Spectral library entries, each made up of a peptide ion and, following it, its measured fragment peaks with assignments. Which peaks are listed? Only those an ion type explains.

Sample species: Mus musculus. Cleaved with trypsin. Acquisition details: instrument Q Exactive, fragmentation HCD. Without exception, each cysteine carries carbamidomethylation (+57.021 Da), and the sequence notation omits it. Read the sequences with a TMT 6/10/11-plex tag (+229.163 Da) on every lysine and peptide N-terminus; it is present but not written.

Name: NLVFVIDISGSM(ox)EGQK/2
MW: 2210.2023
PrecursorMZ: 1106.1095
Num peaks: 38
102.056 2 E immonium
120.081 13 F immonium
201.123 2 int IS
219.149 3 int VF-CO
230.170 93 whole tag
247.144 2 int VF
316.218 19 a1
344.213 99 b1
359.249 3 y1-NH3
376.276 39 y1
429.303 41 a2
457.298 96 b2
504.336 3 y2
528.370 19 a3
544.327 2 y3-NH3
556.366 100 b3
561.356 32 y3
675.439 7 a4
686.405 2 b4-NH3
690.398 9 y4
703.435 66 b4
773.432 11 y5-CH4SO
774.509 6 a5
802.505 30 b5
860.472 3 y6-CH4SO
915.585 9 b6
917.493 11 y7-CH4SO
1004.522 16 y8-CH4SO
1013.590 2 b7-NH3
1030.612 24 b7
1074.110 6 parent-CH4SO++
1074.613 10 parent-CH4SO++ isotope
1117.605 12 y9-CH4SO
1143.694 2 b8
1232.631 9 y10-CH4SO
1345.712 8 y11-CH4SO
1444.778 3 y12-CH4SO
1591.857 8 y13-CH4SO
How sure: 0.99

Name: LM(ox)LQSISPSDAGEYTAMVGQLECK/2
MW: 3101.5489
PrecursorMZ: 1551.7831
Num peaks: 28
136.076 2 Y immonium
230.170 100 whole tag
282.109 2 int PSD-H2O
300.118 3 int PSD
315.259 16 a1
343.255 36 b1
376.276 17 y1
426.292 33 b2-CH4SO
490.289 14 b2
536.307 22 y2
539.375 13 b3-CH4SO
575.378 2 a3
603.374 6 b3
647.337 2 y3-H2O
665.349 8 y3
667.435 29 b4-CH4SO
731.433 8 b4
754.465 21 b5-CH4SO
778.434 12 y4
818.464 7 b5
867.553 9 b6-CH4SO
913.538 6 b6-H2O
931.553 2 b6
954.586 13 b7-CH4SO
963.510 18 y6
1018.581 3 b7
1062.582 9 y7
1253.691 2 b10-CH4SO
How sure: 0.99

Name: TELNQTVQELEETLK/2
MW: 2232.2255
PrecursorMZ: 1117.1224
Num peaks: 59
102.055 2 E immonium
197.129 3 int TL-H2O
215.139 4 int TL
225.124 3 int EL-H2O
228.135 3 int LN
230.170 100 whole tag
240.098 2 int QE-H2O
241.082 4 int EE-H2O
243.109 2 int NQ
243.134 5 int EL
258.109 5 int QE
259.093 2 int EE
303.223 13 a1
331.218 29 b1
357.178 2 int ELN
359.250 3 y1-NH3
371.193 2 int QEL
376.276 77 y1
432.266 21 a2
442.250 7 b2-H2O
460.261 82 b2
489.360 26 y2
545.351 10 a3
573.346 28 b3
590.409 33 y3
659.393 6 a4
669.379 2 b4-H2O
687.388 32 b4
701.441 4 y4-H2O
719.450 19 y4
787.451 8 a5
815.447 27 b5
830.480 3 y5-H2O
848.493 12 y5
888.502 6 a6
898.483 11 b6-H2O
916.495 20 b6
943.562 2 y6-H2O
961.577 13 y6
987.570 3 a7
997.552 7 b7-H2O
1015.564 13 b7
1090.622 6 y7
1108.116 2 parent-H2O++
1108.615 9 parent-NH3++
1143.625 7 b8
1200.670 3 y8-H2O
1201.658 6 y8-NH3
1218.683 8 y8
1244.678 2 a9
1272.667 7 b9
1317.747 5 y9
1318.754 6 y9 isotope
1385.747 3 b10
1418.798 4 y10
1419.803 5 y10 isotope
1514.797 2 b11
1515.802 3 b11 isotope
1529.829 2 y11-NH3
How sure: 0.99

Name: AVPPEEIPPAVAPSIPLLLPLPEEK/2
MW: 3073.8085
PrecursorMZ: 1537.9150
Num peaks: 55
102.056 3 E immonium
141.102 5 int PA-CO
157.098 1 int PS-CO
167.082 4 int PS-H2O
167.118 5 int PP-CO
169.097 13 int PA
183.150 13 int IP-CO
185.092 3 int PS
195.113 19 int PP
197.129 1 int VP
199.108 10 int PE-CO
211.145 20 int IP
227.103 17 int PE
230.171 89 whole tag
241.082 1 int EE-H2O
259.093 4 int EE
266.150 16 int PPA
268.166 8 int PAV
273.213 38 a1
301.208 100 b1
324.155 16 int PPE
324.229 14 int IPL
338.135 1 int PEE-H2O
339.203 3 int PAVA
356.146 15 int PEE
365.219 22 int PPAV
372.281 32 a2
376.276 24 y1
400.276 89 b2
421.282 3 int LPLP
423.225 1 int VPPE
436.256 18 int PPAVA
437.313 4 int IPLL
453.199 51 int PPEE
469.230 3 int PEEI
487.307 1 y2-H2O
497.330 5 b3
505.319 15 y2
566.283 22 int PPEEI
616.351 1 y3-H2O
663.336 3 int PPEEIP
723.426 6 b5
731.414 57 y4
824.472 4 a6
844.498 3 y5
852.467 37 b6
923.540 1 y6-H2O
937.557 4 a7
941.551 38 y6
965.552 19 b7
1054.637 5 y7
1329.768 1 b11
1377.861 5 y10
1378.860 6 y10 isotope
1675.017 1 y13
How sure: 0.99

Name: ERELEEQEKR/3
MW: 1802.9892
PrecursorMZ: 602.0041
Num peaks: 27
102.056 16 E immonium
112.088 14 R-NH3 immonium
158.093 9 y1-NH3
175.119 62 y1
230.171 86 whole tag
266.692 100 y2++
322.683 10 b3++
331.221 17 a1
359.213 22 b1
386.238 11 y4-H2O++
395.243 42 y4++
443.744 13 b5++
450.759 10 y5-H2O++
459.764 35 y5++
595.995 19 parent-H2O+++
596.329 97 parent-NH3+++
627.330 27 b3-NH3
645.350 11 y8++
723.399 9 y9++
740.413 13 b4-NH3
858.490 9 a5
869.458 14 b5-NH3
886.486 17 b5
987.529 8 a6
1015.530 11 b6
1244.632 10 a8
1272.627 11 b8
How sure: 0.98

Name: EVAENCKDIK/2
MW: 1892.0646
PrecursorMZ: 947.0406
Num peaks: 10
230.171 97 whole tag
331.218 23 a1
359.214 79 b1
376.277 51 y1
458.282 22 b2
489.361 100 y2
529.320 23 b3
658.364 13 b4
702.865 37 b8++
1404.714 32 b8
How sure: 0.99